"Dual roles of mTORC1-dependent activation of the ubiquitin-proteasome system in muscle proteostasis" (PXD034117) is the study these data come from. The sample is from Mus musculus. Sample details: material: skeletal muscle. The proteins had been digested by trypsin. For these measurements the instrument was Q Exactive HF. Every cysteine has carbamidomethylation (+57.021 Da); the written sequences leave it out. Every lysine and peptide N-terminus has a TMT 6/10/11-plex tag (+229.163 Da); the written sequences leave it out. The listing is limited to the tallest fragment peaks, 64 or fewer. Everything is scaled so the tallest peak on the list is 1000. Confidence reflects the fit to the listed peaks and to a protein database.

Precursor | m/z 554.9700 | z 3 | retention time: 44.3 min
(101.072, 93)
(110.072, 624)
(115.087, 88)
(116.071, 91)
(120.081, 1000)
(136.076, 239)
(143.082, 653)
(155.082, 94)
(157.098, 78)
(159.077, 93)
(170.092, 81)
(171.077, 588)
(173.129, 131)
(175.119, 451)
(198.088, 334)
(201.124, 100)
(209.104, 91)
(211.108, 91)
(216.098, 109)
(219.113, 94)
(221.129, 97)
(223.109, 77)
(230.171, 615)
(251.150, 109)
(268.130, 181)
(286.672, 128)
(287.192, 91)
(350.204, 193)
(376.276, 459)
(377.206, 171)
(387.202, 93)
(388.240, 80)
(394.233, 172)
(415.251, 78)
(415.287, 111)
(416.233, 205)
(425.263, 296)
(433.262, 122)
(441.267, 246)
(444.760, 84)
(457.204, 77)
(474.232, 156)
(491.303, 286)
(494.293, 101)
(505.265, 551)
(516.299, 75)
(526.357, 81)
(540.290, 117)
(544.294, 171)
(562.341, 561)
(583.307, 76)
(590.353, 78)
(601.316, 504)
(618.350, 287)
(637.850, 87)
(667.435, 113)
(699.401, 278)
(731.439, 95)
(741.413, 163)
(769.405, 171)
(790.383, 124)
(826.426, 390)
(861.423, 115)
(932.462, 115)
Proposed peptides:
#1 M[+15.9949]QLLAASYDLHR (firm)
Modifications: oxidation on M1
Molecular formula: C70[13C]4H120N19[15N]O21S
Theoretical neutral mass: 1661.8762 Da
Bonds covered: 9 of 11
Order not shown by the fragments: S7-Y8, L10-H11
Explained peaks:
- 175.119: y(1)
- 425.263: y(3)
- 540.290: y(4)
- 790.383: y(6)
- 861.423: y(7)
- 932.462: y(8)
- 377.206: b(1)
- 505.265: b(2)
- 618.350: b(3)
- 731.439: b(4)
- 441.267: b(2)-64
- 667.435: b(4)-64
- 590.353: a(3)
- 101.072: imm Q
- 110.072: imm H
- 136.076: imm Y
- 230.171: tag ion